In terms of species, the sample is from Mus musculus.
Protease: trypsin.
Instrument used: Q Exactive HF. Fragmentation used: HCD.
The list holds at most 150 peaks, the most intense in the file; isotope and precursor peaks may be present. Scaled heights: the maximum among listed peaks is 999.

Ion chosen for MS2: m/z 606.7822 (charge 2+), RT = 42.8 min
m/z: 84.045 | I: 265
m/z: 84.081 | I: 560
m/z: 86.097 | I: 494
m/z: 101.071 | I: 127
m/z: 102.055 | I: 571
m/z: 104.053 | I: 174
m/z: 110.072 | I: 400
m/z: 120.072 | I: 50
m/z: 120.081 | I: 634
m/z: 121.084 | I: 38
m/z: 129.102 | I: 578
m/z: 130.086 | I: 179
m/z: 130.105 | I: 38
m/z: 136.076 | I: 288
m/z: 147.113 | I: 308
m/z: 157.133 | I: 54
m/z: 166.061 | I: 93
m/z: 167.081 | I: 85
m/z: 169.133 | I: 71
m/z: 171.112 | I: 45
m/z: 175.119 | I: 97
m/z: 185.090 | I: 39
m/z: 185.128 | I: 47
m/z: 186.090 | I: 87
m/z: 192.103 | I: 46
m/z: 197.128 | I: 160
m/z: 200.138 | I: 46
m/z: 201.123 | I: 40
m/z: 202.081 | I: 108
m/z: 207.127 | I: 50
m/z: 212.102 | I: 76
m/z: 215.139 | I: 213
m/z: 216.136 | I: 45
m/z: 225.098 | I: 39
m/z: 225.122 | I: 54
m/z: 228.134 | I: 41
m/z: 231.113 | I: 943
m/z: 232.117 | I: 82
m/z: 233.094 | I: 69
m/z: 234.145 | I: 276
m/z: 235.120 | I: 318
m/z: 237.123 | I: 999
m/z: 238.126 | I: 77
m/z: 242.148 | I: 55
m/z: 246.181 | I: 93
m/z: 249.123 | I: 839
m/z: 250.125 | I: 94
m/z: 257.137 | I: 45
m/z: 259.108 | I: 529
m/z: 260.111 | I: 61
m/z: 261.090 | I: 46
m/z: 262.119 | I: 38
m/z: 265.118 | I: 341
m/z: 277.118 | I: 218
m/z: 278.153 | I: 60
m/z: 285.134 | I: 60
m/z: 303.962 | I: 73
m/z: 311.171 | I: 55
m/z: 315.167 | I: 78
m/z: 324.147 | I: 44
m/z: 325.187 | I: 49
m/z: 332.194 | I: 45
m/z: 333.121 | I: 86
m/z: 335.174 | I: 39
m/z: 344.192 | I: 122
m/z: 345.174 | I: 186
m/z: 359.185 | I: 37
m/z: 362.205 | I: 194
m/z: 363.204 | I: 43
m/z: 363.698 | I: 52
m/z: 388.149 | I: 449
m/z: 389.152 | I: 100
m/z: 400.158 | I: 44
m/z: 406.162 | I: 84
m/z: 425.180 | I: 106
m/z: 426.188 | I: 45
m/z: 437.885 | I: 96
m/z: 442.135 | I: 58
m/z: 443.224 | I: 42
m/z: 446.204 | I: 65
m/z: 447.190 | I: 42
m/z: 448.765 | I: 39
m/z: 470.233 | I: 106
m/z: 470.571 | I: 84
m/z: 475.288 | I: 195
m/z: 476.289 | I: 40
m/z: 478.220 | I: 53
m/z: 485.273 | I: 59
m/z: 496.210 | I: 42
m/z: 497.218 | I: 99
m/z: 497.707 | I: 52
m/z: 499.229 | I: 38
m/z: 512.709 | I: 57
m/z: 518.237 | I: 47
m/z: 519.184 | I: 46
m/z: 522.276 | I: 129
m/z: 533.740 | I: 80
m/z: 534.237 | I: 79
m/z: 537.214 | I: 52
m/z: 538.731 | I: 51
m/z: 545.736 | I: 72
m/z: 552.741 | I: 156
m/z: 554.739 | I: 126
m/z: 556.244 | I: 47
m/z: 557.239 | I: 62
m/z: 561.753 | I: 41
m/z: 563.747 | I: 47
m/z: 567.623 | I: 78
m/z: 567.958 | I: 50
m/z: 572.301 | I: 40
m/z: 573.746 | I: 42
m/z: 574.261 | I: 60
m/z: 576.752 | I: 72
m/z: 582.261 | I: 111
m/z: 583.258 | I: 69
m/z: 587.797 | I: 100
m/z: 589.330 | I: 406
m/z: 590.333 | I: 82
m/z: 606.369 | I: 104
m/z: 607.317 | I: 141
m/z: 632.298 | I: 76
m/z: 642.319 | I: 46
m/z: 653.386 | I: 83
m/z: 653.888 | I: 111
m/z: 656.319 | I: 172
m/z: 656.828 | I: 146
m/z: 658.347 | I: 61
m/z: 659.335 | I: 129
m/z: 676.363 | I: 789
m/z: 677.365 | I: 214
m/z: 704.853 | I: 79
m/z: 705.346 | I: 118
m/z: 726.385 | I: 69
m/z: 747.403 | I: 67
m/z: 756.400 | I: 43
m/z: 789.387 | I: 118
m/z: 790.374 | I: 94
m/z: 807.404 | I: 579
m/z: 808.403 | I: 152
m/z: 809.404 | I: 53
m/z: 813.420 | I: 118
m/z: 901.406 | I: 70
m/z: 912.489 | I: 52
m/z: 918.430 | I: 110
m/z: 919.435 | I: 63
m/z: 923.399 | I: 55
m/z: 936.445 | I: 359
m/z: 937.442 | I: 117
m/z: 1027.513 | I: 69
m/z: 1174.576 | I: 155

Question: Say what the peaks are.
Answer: y1 = 147.113, y2 = 234.145, y3 = 362.205, y4 = 475.288, y5 = 589.330, y6 = 676.363, y7 = 807.404, y8 = 936.445, b2 = 277.118, b3 = 406.162, y1-H2O = 129.102, y1-NH3 = 130.086, y2-H2O = 216.136, y3-H2O = 344.192, y3-NH3 = 345.174, y5-NH3 = 572.301, y6-H2O = 658.347, y6-NH3 = 659.335, y7-H2O = 789.387, y7-NH3 = 790.374, y8-H2O = 918.430, b2-H2O = 259.108, b3-H2O = 388.149, a1 = 102.055, a2 = 249.123, int NL-CO = 200.138, int SN = 202.081, int NL = 228.134, int EM-CO = 233.094, int LQ = 242.148, int EM = 261.090, int SNL = 315.167, int MSN = 333.121, int SNLQ = 443.224, int MSNL = 446.204, imm. E-H2O = 84.045, imm. K-NH3 = 84.081, imm. L/I = 86.097, imm. Q = 101.071, imm. M = 104.053, imm. F = 120.081, imm. F M+1 = 121.084, y1-H2O M+1 = 130.105, a2 M+1 = 250.125, b2-H2O M+1 = 260.111, b3-H2O M+1 = 389.152, y4 M+1 = 476.289, y5 M+1 = 590.333, y6 M+1 = 677.365, y7 M+1 = 808.403, y7 M+2 = 809.404, y8-H2O M+1 = 919.435, y8 M+1 = 937.442

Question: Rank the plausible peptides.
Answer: EFEMSNLQSK
ID confidence: secure
Further peaks fit a co-eluting peptide: TYFPHFDVSHGSAQVK (3+), giving y2 = 246.181, b2 = 265.118, y7 = 726.385, y8 = 813.420, y9 = 912.489, y10 = 1027.513